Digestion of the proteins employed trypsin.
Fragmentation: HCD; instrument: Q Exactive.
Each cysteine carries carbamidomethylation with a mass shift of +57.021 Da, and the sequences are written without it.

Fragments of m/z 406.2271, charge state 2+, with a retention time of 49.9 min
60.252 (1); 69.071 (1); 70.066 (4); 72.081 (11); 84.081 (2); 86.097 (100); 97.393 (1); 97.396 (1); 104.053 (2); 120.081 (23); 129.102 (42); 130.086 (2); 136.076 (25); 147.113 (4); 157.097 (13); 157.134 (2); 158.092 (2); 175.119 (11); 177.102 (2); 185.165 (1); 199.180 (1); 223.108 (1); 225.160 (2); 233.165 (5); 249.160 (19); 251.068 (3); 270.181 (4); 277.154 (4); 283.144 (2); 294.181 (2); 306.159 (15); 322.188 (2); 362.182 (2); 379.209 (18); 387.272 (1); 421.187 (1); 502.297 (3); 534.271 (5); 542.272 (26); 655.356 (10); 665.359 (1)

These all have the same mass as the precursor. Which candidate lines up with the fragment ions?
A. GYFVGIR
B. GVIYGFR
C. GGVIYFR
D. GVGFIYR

It's B: GVIYGFR. b and y ion matches: 1 for A, 7 for B, 2 for C and 3 for D.

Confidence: 0.98
Fragment ions:
72.08,immonium V
86.10,immonium L/I
120.08,immonium F
129.10,a2
136.08,immonium Y
157.10,b2
158.09,y1-NH3
175.12,y1
249.16,internal-IY-CO
270.18,b3
277.15,internal-IY
322.19,y2
362.18,y3-NH3
379.21,y3
542.27,y4
655.36,y5